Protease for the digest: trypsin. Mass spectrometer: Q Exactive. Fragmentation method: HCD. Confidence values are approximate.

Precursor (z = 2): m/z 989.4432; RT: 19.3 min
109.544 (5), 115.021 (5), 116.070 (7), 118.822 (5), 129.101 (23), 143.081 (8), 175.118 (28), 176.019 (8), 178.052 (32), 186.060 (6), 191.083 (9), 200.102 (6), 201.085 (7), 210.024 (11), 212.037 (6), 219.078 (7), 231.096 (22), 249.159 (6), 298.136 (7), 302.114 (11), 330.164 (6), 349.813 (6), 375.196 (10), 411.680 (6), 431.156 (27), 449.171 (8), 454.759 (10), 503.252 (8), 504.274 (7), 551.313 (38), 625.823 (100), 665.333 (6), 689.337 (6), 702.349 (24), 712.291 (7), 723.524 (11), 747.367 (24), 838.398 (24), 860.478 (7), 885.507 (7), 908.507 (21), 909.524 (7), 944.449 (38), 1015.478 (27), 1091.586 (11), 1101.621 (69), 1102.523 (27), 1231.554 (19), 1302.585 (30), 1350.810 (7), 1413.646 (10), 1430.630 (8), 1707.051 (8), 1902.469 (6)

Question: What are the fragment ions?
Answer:
175.118  y1 +R
375.196  y3 +AE
503.252  y4 +Q
702.349  y6 +AQ
944.449  y9 +GNA
1015.478  y10 +A
1102.523  y11 +S
1231.554  y12 +E
1302.585  y13 +A
1430.630  y14 +Q
219.078  b2 +SM
449.171  b4 +TE
1413.646  y14-NH3
302.114  b3-H2O
431.156  b4-H2O
191.083  a2
330.164  internal TEV

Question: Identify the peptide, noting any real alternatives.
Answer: SMTEVQAESAGNAAQQAER (confident)

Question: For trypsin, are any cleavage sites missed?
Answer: None.

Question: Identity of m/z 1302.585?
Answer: The peak at m/z 1302.585 is the ion y13, which here means the last 13 residues (AESAGNAAQQAER), charge 1+.

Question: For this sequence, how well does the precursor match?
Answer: The calculated m/z equals 989.4502; accordingly, the error equals -7.0 ppm.

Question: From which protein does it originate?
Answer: ATP-dependent RNA helicase (SCO4096, Q9RKJ0), residues 446 to 464.